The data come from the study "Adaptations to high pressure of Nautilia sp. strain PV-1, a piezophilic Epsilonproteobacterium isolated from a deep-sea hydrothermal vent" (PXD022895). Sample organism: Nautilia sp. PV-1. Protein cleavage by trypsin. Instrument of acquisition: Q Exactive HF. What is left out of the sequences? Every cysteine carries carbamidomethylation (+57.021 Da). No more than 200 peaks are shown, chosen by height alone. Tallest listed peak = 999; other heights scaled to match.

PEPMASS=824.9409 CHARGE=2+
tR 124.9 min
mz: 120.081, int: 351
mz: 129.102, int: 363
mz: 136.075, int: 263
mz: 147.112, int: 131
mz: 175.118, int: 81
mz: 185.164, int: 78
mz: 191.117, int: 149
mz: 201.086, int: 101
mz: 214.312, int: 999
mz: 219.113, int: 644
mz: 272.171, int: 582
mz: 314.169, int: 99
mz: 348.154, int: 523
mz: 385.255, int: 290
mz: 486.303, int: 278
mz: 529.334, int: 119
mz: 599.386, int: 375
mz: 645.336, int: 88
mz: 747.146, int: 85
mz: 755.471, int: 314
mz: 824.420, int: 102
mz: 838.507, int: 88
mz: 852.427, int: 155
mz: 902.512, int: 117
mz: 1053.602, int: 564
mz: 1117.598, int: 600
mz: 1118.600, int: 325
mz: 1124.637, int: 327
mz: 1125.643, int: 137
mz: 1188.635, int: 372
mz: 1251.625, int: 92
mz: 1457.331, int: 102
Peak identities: 175.118 y1 +R; 272.171 y2 +P; 385.255 y3 +L; 486.303 y4 +T; 599.386 y5 +L; 755.471 y7 +GV; 902.512 y8 +M[Oxidation]; 1117.598 y10 +SQ; 1188.635 y11 +A; 219.113 b2 +FA; 348.154 b3 +E; 838.507 y8-CH4SO; 1053.602 y10-CH4SO; 1124.637 y11-CH4SO; 191.117 a2; 201.086 int AE; 314.169 int AEL; 120.081 imm F; 1118.600 y10 13C; 1125.643 y11-CH4SO 13C
Interpretation: FAELASQM[Oxidation]GVLTLPR
Certainty: high
Modifications: oxidation on M8; Chemical formula: C73H121N19O22S; Bond coverage: 11 of 14; Protein match: Rubrerythrin subfamily (NAMH_1225, B9L5I0); Location: 192-206; Observed mass: 1647.867 Da; Residues the ladder does not order: F1-A2, S6-Q7, G9-V10